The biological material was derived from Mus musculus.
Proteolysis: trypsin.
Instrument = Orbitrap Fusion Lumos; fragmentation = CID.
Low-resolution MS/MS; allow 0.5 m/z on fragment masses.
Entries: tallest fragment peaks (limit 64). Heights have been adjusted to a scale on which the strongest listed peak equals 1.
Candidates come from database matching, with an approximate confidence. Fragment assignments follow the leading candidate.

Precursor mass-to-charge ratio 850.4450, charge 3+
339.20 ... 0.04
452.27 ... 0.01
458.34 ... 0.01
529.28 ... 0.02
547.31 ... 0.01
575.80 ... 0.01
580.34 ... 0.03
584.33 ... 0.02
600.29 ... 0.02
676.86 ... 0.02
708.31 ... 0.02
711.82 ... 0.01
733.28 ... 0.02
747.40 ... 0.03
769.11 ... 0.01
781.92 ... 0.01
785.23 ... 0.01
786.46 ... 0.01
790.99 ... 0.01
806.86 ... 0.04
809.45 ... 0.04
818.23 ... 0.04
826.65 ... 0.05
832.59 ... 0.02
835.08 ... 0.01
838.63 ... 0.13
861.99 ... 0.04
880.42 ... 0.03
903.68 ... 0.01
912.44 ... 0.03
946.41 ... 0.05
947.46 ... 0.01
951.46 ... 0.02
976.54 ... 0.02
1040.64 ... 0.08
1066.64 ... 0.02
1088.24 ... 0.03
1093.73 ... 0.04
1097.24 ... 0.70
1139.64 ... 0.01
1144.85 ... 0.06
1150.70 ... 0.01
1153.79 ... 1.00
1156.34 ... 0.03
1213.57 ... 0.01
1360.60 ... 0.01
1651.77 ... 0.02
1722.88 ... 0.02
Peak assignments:
ion	m/z
b4	600.29
b5 +F	747.40
b6 +A	818.23
b7 +Q	946.41
b8 +F	1093.73
b11^2+ +GSD	676.86
b12^2+ +L	733.28
b14 +DA	1651.77
b14^2+	826.65
b15 +A	1722.88
b15^2+	861.99
b16^2+ +T	912.44
b17^2+ +Q	976.54
b18^2+ +Q	1040.64
b19^2+ +L	1097.24
b20^2+ +L	1153.79
y3-H2O	339.20
y5-H2O	580.34
y6-H2O	708.31
y7-H2O	809.45
y8-H2O	880.42
y10-H2O	1066.64
b19-H2O^2+	1088.24
b7 13C	947.46
Sequences that fit:
  [TMT6plex]-EVAAFAQFGSDLDAATQQLLS[Dehydrated]R, probability 40%